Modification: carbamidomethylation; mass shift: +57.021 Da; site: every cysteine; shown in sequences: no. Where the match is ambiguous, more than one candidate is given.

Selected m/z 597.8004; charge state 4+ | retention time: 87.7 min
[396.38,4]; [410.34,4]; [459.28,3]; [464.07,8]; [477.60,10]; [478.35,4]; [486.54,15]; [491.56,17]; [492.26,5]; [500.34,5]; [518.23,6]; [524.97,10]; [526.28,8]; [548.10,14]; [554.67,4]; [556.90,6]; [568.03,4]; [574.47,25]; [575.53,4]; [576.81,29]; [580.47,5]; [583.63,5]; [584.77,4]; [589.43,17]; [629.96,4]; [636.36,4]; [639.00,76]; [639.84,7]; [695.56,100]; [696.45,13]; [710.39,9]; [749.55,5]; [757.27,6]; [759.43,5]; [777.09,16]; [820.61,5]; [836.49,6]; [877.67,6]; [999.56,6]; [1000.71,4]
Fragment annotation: 518.23 is y4+ | 459.28 is y7++ | 524.97 is y8++ | 574.47 is y9++ | 639.00 is y10++ | 695.56 is y11++ | 777.09 is y12++ | 820.61 is y13++ | 877.67 is y14++ | 710.39 is y17+++ | 749.55 is b6+ | 836.49 is b7+ | 999.56 is b8+ | 556.90 is b9++ | 548.10 is b9-H2O++
Peptide: LFRFANSYLEVMNERENQK - very strong, 99%
PTMs: none
Monoisotopic mass: 2387.1692 Da
Precursor error: +1.4 ppm
Explained intensity: 60%
Source protein: Uncharacterized protein YjlC (yjlC, O34633)
Position in protein: 122-140
Neutral mass: 2387.172 Da
Residues whose order the peaks leave open: L1-F2, R3-A5, N13-R15, E16-K19

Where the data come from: The analysed material came from Bacillus subtilis subsp. subtilis str. 168. Sample conditions: strain: 168 trp+; material: cells; extract: Lys-C digest; method: LTQ Orbitrap Elite, CID. The peptide ions were fragmented by CID. Expect fragment mass errors of up to 0.5 m/z.